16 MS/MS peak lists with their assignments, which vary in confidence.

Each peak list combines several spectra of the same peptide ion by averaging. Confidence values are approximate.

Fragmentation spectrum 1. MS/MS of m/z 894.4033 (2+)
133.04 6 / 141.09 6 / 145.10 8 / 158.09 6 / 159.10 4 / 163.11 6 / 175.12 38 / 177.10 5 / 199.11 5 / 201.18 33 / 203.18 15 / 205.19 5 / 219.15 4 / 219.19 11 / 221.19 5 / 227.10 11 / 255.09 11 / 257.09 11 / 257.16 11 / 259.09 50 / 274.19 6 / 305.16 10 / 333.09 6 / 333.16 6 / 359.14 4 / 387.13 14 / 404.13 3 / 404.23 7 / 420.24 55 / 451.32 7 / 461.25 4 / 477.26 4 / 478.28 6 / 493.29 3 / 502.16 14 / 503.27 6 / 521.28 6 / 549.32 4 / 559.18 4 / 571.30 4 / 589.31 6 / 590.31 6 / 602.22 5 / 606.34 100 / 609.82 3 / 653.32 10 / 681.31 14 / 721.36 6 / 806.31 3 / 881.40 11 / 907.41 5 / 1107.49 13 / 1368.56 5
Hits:
- [iTRAQ8plex]-DTC[Carbamidomethyl]PEC[Carbamidomethyl]DGAGFVR, confident
Calculated monoisotopic mass: 1786.7921 Da
Marked peaks:
ion	m/z
imm C(cam)	133.04
y1-NH3	158.09
y1	175.12
int(PE-CO)	199.11
int(PE)	227.10
y2-NH3	257.16
y2	274.19
int(C[Carbamidomethyl]DG)	333.09
int(GAGF)	333.16
int(TC[Carbamidomethyl]P)	359.14
int(C[Carbamidomethyl]PE)	387.13
y3-NH3	404.23
b1	420.24
y4-NH3	461.25
y4	478.28
a2	493.29
int(PEC[Carbamidomethyl]D)	502.16
b2-H2O	503.27
b2	521.28
y5	549.32
int(PEC[Carbamidomethyl]DG)	559.18
y6-NH3	589.31
y6	606.34
a3	653.32
b3	681.31
y7	721.36
y8	881.40
b5	907.41
y10	1107.49
y12	1368.56

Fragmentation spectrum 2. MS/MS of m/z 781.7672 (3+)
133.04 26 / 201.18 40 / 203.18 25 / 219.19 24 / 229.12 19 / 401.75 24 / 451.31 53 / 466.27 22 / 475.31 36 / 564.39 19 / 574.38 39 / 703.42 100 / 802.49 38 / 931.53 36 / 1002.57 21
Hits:
- [iTRAQ8plex]-GLVEVEAAAC[Carbamidomethyl]LC[Carbamidomethyl]TTLK[iTRAQ8plex], confident
Calculated monoisotopic mass: 2342.2799 Da
Marked peaks:
ion	m/z
imm C(cam)	133.04
int(VE)	229.12
y1	451.31
b2	475.31
y2	564.39
b3	574.38
b4	703.42
b5	802.49
b6	931.53
b7	1002.57

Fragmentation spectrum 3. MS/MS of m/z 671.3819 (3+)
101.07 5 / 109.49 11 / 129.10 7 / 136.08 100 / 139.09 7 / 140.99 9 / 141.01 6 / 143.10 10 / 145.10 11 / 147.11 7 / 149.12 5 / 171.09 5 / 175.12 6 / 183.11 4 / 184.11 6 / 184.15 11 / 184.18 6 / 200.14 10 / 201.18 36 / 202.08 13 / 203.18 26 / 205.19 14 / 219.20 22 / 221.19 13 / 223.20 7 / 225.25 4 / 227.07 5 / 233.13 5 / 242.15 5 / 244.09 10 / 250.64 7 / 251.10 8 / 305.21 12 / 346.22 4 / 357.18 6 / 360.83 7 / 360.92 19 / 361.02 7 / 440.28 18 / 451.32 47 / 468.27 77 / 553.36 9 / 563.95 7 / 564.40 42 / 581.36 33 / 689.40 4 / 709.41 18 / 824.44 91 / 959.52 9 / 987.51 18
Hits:
- [iTRAQ8plex]-YLQDYFSNILK[iTRAQ8plex], confident
Calculated monoisotopic mass: 2011.1240 Da | Source protein: Protein HIGH CHLOROPHYLL FLUORESCENCE PHENOTYPE 244, chloroplastic (HCF244, O65502) | Position in protein: 369-379
Marked peaks:
ion	m/z
imm Q	101.07
imm Y	136.08
int(SN)	202.08
int(LQ)	242.15
int(QD)	244.09
whole tag	305.21
int(LQD)	357.18
a1	440.28
y1	451.32
b1	468.27
a2	553.36
y2	564.40
b2	581.36
b3	709.41
b4	824.44
a5	959.52
b5	987.51

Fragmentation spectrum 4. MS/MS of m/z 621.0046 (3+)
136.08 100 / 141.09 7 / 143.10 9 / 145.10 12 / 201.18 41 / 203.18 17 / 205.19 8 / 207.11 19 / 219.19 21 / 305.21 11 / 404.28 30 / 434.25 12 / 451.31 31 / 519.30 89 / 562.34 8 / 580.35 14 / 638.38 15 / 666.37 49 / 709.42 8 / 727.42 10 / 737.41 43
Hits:
- [iTRAQ8plex]-VDFAYSFFEK[iTRAQ8plex], confident
Calculated monoisotopic mass: 1859.9919 Da | Source protein: Large ribosomal subunit protein uL3z (ARP1, P17094) | Position in protein: 195-204
Marked peaks:
ion	m/z
imm Y	136.08
whole tag	305.21
b1	404.28
y1	451.31
b2	519.30
y2-H2O	562.34
y2	580.35
a3	638.38
b3	666.37
y3-H2O	709.42
y3	727.42
b4	737.41

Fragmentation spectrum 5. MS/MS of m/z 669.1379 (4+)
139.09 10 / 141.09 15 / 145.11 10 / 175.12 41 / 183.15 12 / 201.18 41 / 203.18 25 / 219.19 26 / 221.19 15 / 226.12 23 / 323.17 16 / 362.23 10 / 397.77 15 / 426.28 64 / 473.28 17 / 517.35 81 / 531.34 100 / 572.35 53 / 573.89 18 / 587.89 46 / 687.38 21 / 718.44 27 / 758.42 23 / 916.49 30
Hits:
- [iTRAQ8plex]-GK[iTRAQ8plex]GPIIFNPPQSAADVAQVR, confident
Calculated monoisotopic mass: 2672.5223 Da | Source protein: Uroporphyrinogen decarboxylase 2, chloroplastic (HEME2, O22886) | Position in protein: 141-160
Marked peaks:
ion	m/z
y1	175.12
int(PQ)	226.12
int(PPQ)	323.17
b1	362.23
b2(2+)	397.77
b3(2+)	426.28
y4	473.28
b5(2+)	531.34
y5	572.35
b6(2+)	587.89
y6	687.38
b8(2+)	718.44
y7	758.42
y9	916.49

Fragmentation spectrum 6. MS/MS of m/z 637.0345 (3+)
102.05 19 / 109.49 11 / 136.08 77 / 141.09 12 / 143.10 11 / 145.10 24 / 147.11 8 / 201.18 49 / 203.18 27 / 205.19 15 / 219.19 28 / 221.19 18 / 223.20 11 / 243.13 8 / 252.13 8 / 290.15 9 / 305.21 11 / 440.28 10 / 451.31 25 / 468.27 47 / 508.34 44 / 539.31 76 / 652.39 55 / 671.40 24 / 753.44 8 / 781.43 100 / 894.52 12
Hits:
- [iTRAQ8plex]-YALELSSAVYGK[iTRAQ8plex], confident
Calculated monoisotopic mass: 1908.0818 Da | Source protein: Lipoxygenase 2, chloroplastic (LOX2, P38418) | Position in protein: 617-628
Marked peaks:
ion	m/z
imm E	102.05
imm Y	136.08
int(LE)	243.13
whole tag	305.21
a1	440.28
y1	451.31
b1	468.27
y2	508.34
b2	539.31
b3	652.39
y3	671.40
y4-NH3	753.44
b4	781.43
b5	894.52

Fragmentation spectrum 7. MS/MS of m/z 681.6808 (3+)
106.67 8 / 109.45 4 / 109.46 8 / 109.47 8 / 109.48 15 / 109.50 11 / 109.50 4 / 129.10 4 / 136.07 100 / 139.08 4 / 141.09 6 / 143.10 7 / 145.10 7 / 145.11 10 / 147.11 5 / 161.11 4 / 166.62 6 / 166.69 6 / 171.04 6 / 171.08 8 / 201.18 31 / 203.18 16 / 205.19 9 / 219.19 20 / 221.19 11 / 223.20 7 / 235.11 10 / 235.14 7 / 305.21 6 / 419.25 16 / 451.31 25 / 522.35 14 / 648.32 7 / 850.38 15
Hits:
- [iTRAQ8plex]-NNDSDFYVDFAK[iTRAQ8plex], probable
Calculated monoisotopic mass: 2042.0206 Da | Source protein: Alpha-glucan water dikinase 1, chloroplastic (GWD1, Q9SAC6) | Position in protein: 467-478
Marked peaks:
ion	m/z
imm Y	136.07
whole tag	305.21
b1	419.25
y1	451.31
y2	522.35
b3	648.32
b5	850.38

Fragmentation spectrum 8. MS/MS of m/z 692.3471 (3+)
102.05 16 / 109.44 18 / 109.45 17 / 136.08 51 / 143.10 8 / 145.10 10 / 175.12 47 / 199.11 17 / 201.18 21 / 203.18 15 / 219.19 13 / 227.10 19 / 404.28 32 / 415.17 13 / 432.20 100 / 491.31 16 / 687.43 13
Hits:
- [iTRAQ8plex]-VSLTEPPEEEIDPC[Carbamidomethyl]R, probable
Calculated monoisotopic mass: 2074.0195 Da | Source protein: 4-hydroxy-3-methylbut-2-en-1-yl diphosphate synthase (ferredoxin), chloroplastic (ISPG, F4K0E8) | Position in protein: 343-357
Marked peaks:
ion	m/z
imm E	102.05
y1	175.12
int(EP-CO)	199.11
int(EP)	227.10
b1	404.28
y3-NH3	415.17
y3	432.20
b2	491.31
b4-H2O	687.43

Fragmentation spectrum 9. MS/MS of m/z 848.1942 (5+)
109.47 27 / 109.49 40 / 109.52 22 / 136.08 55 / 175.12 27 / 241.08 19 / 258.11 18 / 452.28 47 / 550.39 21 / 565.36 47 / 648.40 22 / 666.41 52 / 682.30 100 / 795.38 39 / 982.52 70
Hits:
- [iTRAQ8plex]-FITPEGEQEVEC[Carbamidomethyl]EEDVYVLDAAEEAGLDLPYSC[Carbamidomethyl]R, possible
Marked peaks:
ion	m/z
imm Y	136.08
y1	175.12
int(EQ)	258.11
b1	452.28
b2	565.36
b3-H2O	648.40
b3	666.41
y5	682.30
y6	795.38

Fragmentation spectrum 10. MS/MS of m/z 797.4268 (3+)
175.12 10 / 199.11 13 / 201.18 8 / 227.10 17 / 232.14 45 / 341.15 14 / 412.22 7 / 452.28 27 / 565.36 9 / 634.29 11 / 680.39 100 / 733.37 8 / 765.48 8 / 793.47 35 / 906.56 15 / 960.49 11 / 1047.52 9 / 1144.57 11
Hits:
- [iTRAQ8plex]-FLDLLPENPSGGLVTWDGR, confident
Calculated monoisotopic mass: 2389.2585 Da | Source protein: Presequence protease 1, chloroplastic/mitochondrial (PREP1, Q9LJL3) | Position in protein: 864-882
Marked peaks:
ion	m/z
y1	175.12
int(PE-CO)	199.11
int(PE)	227.10
y2	232.14
int(PEN)	341.15
int(PSGGL)	412.22
b1	452.28
b2	565.36
y5	634.29
b3	680.39
y6	733.37
a4	765.48
b4	793.47
b5	906.56
y9	960.49
y10	1047.52
y11	1144.57

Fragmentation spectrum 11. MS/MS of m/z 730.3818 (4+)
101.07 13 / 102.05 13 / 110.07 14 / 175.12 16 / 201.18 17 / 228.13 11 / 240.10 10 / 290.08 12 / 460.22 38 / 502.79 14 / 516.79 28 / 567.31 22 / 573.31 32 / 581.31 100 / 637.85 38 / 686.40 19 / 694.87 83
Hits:
- [iTRAQ8plex]-GRDTLGQEINVTC[Carbamidomethyl]EVQQLLGNNR, probable
Calculated monoisotopic mass: 2917.4983 Da | Source protein: ATP synthase subunit beta, chloroplastic (atpB, P19366) | Position in protein: 51-73
Marked peaks:
ion	m/z
imm Q	101.07
imm E	102.05
y1	175.12
int(IN)	228.13
int(C[Carbamidomethyl]E)	290.08
y4	460.22
b7(2+)	516.79
y5	573.31
b8(2+)	581.31
b9(2+)	637.85
y6	686.40
b10(2+)	694.87

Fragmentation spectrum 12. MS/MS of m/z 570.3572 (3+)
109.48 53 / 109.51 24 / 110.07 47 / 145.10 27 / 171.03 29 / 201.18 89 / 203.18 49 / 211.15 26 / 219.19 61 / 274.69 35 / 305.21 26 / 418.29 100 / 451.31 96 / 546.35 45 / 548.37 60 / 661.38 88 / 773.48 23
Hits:
- [iTRAQ8plex]-IQGIGAGFIPK[iTRAQ8plex], confident
Calculated monoisotopic mass: 1708.0497 Da | Source protein: Cysteine synthase, mitochondrial (OASC, Q43725) | Position in protein: 331-341
Marked peaks:
ion	m/z
int(IP)	211.15
y2(2+)	274.69
whole tag	305.21
b1	418.29
y1	451.31
b2	546.35
y2	548.37
b5	773.48

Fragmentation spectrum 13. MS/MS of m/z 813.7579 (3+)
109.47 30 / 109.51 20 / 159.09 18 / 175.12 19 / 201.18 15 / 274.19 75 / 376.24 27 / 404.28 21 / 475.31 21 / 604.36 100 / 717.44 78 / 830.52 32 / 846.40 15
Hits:
- [iTRAQ8plex]-AVEILEQLVETGSETM[Oxidation]DVR, probable
Calculated monoisotopic mass: 2438.2517 Da | Source protein: T-complex protein 1 subunit theta (CCT8, Q94K05) | Position in protein: 139-157
Marked peaks:
ion	m/z
y1	175.12
y2	274.19
b1	376.24
b2	475.31
b3	604.36
b4	717.44
b5	830.52
y8-CH4SO	846.40

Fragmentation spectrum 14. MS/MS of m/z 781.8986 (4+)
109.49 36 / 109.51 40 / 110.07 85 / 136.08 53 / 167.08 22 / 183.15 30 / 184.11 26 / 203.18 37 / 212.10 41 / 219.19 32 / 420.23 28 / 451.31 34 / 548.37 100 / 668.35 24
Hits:
- [iTRAQ8plex]-DEC[Carbamidomethyl]AYQEMITHLPLC[Carbamidomethyl]SIPNPK[iTRAQ8plex], possible
Marked peaks:
ion	m/z
imm H	110.07
imm Y	136.08
int(PN-CO)	184.11
int(PN)	212.10
b1	420.23
y1	451.31
y2	548.37
int(PLC[Carbamidomethyl]SIP)	668.35

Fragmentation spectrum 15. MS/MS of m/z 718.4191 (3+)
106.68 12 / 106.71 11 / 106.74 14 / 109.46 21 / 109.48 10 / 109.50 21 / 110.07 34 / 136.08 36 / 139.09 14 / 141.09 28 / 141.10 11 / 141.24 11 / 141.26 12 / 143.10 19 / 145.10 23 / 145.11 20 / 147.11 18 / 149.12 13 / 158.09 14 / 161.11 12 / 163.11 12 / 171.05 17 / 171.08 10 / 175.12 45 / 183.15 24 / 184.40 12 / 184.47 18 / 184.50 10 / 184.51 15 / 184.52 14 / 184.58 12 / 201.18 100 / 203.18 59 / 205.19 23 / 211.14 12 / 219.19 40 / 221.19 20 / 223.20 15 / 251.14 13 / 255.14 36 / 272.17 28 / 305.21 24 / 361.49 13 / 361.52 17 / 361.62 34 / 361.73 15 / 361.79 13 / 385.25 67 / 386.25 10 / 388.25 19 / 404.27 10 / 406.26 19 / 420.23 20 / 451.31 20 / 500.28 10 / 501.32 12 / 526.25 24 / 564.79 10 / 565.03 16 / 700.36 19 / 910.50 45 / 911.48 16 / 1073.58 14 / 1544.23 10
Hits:
- [iTRAQ8plex]-TIK[iTRAQ8plex]EYPIAEDLPR, confident
Calculated monoisotopic mass: 2152.2353 Da | Source protein: Probable phosphoglucomutase, cytoplasmic 2 (At1g70730, Q9SGC1) | Position in protein: 160-172
Marked peaks:
ion	m/z
imm Y	136.08
y1-NH3	158.09
y1	175.12
y2-NH3	255.14
y2	272.17
whole tag	305.21
y3	385.25
y3+i	386.25
b1	406.26
y4	500.28
b2-H2O	501.32
int(PIAED)	526.25
y6	700.36
y8	910.50
y9	1073.58

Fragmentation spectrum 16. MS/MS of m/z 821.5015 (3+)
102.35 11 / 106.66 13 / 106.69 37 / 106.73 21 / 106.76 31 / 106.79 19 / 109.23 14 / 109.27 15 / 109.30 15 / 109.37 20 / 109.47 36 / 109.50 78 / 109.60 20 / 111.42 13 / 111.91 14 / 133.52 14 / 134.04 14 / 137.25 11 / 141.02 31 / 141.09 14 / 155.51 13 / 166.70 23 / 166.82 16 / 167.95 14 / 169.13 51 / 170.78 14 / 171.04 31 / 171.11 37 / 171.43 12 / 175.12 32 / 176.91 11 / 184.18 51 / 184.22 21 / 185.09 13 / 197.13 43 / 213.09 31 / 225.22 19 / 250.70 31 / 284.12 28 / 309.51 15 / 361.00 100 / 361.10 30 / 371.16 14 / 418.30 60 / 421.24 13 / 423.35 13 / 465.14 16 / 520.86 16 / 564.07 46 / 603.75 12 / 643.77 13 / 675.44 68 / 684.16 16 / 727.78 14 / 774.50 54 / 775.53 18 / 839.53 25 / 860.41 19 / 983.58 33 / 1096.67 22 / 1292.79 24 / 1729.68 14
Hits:
- [iTRAQ8plex]-IVTGVPDAIPVIGSPLVELLR, probable
Calculated monoisotopic mass: 2461.4827 Da | Source protein: Cytochrome b6 (petB, P56773) | Position in protein: 150-170
Marked peaks:
ion	m/z
y1	175.12
int(PDA)	284.12
b1	418.30
b4	675.44
b5	774.50
y7	839.53
y9	983.58
y10	1096.67
y12	1292.79

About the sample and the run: The sample is from Arabidopsis thaliana. Ion dissociation was performed by HCD.